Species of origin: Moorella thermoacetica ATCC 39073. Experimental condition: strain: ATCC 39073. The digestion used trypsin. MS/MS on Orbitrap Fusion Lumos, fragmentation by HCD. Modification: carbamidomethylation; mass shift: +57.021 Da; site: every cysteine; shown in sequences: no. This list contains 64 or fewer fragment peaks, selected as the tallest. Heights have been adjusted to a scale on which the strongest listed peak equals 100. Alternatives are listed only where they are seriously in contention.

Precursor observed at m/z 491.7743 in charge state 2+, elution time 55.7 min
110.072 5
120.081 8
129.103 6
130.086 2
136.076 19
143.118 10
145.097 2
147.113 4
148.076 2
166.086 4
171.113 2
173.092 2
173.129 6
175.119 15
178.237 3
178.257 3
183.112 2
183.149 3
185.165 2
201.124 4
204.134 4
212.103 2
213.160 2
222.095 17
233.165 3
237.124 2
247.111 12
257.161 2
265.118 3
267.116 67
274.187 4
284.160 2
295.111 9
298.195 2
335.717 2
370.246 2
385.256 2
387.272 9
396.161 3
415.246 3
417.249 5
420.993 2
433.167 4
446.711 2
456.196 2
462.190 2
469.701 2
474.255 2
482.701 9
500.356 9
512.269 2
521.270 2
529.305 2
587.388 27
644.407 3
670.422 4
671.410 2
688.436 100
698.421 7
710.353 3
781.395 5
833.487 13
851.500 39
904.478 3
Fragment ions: 136.08 is immonium Y; 173.13 is int(SL-CO); 175.12 is y_1; 183.11 is int(SL-H2O); 185.17 is int(LV-CO); 201.12 is int(SL); 213.16 is int(LV); 237.12 is int(YT-CO); 257.16 is y_2-NH3; 265.12 is int(YT); 267.12 is a_2; 274.19 is y_2; 295.11 is b_2; 335.72 is y_6-H2O^2; 370.25 is y_3-NH3; 387.27 is y_3; 396.16 is b_3; 417.25 is y_7-H2O^2; 500.36 is y_4; 587.39 is y_5; 670.42 is y_6-H2O; 671.41 is y_6-NH3; 688.44 is y_6; 833.49 is y_7-H2O; 851.50 is y_7
Proposed peptide: MYTSLLVR
Confidence in the match: near certain
Modifications: none; Chemical formula: C44H75N11O12S; Precursor mass error: +2.3 ppm; Backbone bonds with an ion: 7 of 7; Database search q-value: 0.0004; Order not fixed by the main ion series: none